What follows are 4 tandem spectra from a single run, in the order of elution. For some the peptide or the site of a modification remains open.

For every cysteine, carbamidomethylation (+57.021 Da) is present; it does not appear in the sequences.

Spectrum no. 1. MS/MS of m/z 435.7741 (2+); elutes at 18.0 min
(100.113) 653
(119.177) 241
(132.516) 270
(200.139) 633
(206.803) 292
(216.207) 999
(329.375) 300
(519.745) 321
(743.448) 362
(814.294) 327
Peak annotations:
b2: 200.139
Matches:
1. AKSIIPNK: 60%
2. none of these: 40%

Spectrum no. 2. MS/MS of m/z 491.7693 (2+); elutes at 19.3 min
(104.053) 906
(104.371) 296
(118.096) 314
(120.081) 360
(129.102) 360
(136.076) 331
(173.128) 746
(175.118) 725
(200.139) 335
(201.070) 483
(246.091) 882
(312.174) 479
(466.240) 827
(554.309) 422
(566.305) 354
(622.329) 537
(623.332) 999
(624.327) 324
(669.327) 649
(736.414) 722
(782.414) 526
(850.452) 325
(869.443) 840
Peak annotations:
y1: 175.118
y2: 312.174
y4: 554.309
y5: 669.327
y6: 782.414
y7: 869.443
a2: 173.128
Matches:
1. LSLDELHR: 95%

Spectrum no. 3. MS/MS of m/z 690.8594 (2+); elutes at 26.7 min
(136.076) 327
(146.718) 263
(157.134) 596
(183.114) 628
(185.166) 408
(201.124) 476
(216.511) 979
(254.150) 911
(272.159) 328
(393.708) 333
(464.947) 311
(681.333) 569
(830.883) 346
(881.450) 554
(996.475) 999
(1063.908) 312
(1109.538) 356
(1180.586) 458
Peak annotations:
y9: 996.475
y10: 1109.538
y11: 1180.586
b2: 201.124
b3: 272.159
b2-H2O: 183.114
b3-H2O: 254.150
Y immonium: 136.076
Matches:
1. LSALSAGSNEYLR: 90%

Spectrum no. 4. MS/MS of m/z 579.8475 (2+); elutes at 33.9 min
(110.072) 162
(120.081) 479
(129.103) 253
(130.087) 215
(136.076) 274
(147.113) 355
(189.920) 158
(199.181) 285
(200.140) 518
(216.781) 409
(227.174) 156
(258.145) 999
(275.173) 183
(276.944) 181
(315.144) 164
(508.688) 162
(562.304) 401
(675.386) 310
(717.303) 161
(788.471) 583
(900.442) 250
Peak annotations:
y1: 147.113
y2: 275.173
y4: 562.304
y5: 675.386
y6: 788.471
b2: 258.145
y1-H2O: 129.103
y1-NH3: 130.087
int LL-CO: 199.181
int LL: 227.174
Matches:
1. EKLLLWTQK: 98%

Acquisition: Proteolytic enzyme: trypsin. Run on Q Exactive HF, fragmented with HCD.